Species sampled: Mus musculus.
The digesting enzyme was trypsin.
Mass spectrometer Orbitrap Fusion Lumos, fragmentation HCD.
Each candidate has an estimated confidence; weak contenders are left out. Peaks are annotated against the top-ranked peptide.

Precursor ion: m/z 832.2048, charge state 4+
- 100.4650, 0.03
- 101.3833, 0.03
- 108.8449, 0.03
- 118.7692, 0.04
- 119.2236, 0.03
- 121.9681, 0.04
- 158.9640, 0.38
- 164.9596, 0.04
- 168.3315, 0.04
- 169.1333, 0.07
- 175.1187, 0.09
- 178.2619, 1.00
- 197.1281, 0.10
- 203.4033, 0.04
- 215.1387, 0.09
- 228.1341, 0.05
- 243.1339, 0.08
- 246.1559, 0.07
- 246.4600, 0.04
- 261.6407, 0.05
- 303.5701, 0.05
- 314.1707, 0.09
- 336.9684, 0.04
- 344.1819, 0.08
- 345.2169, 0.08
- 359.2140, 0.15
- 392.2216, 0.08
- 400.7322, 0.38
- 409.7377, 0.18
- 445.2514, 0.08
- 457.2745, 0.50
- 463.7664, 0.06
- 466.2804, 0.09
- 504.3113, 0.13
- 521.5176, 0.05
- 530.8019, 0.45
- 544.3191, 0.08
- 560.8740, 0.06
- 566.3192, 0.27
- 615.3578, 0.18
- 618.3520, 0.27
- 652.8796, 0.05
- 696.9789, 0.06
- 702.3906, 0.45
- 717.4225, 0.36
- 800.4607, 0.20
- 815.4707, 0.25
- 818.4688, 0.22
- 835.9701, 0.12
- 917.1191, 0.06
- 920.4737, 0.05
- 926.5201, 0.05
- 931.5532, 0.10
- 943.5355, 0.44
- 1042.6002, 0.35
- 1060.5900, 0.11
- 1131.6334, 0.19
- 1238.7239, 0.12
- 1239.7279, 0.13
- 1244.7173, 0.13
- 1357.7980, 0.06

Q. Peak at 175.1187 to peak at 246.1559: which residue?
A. The gap is 71.0372, which matches alanine (A), residue mass 71.0371.

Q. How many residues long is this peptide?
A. Its length is 29 residues.

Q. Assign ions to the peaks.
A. PV-CO internal 169.1333, y1 175.1187, PV internal 197.1281, TL internal 215.1387, VQ internal 228.1341, LE internal 243.1339, y2 246.1559, LEA internal 314.1707, TLE internal 344.1819, y4 445.2514, b2 504.3113, y5 544.3191, y6 615.3578, b3 618.3520, y7 702.3906, b4 717.4225, b5-H2O 800.4607, y8 815.4707, b5 818.4688, b6 931.5532, y9 943.5355, y10 1042.6002, b7 1060.5900, b8 1131.6334, y12 1238.7239, y12 isotope 1239.7279, b9 1244.7173, b10 1357.7980

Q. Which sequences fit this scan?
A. (tmtpro)-AQNVTLEAILQNATSDNPVVQLSAVQAAR - near certain